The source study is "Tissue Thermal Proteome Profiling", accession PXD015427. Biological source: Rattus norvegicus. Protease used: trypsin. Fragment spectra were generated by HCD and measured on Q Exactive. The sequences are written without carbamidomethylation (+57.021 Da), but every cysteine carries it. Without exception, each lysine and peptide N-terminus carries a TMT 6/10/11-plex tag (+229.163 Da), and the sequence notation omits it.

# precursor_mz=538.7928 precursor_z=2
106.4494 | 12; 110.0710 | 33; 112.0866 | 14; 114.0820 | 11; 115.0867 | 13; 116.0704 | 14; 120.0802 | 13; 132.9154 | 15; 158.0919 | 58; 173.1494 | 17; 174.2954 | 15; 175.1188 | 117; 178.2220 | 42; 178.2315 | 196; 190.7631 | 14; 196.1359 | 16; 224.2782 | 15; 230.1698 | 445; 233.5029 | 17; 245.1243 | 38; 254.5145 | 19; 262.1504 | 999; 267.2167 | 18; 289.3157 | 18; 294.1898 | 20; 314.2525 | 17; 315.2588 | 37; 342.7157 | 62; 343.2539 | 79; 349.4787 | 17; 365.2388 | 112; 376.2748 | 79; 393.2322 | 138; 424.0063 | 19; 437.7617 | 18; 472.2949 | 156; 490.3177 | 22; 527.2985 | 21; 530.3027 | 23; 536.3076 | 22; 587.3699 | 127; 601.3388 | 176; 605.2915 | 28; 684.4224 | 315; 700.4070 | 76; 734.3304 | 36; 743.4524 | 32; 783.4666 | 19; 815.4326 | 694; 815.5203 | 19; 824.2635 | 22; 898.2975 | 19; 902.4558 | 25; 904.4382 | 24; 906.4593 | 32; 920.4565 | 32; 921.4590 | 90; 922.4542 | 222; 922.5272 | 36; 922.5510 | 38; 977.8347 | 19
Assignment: IEEVDSR
Probability correct: 95%
Theoretical neutral mass: 1075.5712 Da | Mass error: -0.2 ppm | Intensity explained: 58% | Residues whose order the peaks leave open: none
What each peak is: 112.0866 immonium R-NH3; 158.0919 y1-NH3; 175.1188 y1; 230.1698 cleaved tag; 245.1243 y2-NH3; 262.1504 y2; 315.2588 a1; 343.2539 b1; 472.2949 b2; 601.3388 b3; 605.2915 y5; 700.4070 b4; 734.3304 y6; 815.4326 b5